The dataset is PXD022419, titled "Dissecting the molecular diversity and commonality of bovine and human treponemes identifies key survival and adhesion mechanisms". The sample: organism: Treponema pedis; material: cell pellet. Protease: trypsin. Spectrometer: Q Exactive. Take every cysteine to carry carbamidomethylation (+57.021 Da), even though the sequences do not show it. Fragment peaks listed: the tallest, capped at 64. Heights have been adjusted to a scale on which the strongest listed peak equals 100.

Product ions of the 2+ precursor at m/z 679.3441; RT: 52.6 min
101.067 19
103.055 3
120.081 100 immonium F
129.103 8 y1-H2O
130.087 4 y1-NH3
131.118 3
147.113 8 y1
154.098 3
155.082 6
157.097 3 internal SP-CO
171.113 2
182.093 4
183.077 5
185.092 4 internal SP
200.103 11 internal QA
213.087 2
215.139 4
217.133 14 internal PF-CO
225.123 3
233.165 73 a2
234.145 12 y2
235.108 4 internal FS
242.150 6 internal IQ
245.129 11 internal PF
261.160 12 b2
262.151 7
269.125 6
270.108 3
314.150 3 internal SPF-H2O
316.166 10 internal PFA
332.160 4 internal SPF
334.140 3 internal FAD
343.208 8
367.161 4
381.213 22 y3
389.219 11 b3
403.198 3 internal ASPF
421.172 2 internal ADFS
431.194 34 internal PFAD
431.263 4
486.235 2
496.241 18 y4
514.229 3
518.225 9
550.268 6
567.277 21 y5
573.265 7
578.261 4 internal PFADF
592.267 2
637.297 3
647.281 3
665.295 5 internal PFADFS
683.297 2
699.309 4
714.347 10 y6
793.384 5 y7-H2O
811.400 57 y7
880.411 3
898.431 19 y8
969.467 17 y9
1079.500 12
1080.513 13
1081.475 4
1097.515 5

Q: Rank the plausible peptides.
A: FIQASPFADFSK
P(correct): 0.99

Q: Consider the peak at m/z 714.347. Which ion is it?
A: The peak at m/z 714.347 belongs to y6, i.e. the last 6 residues (FADFSK), charge 1+.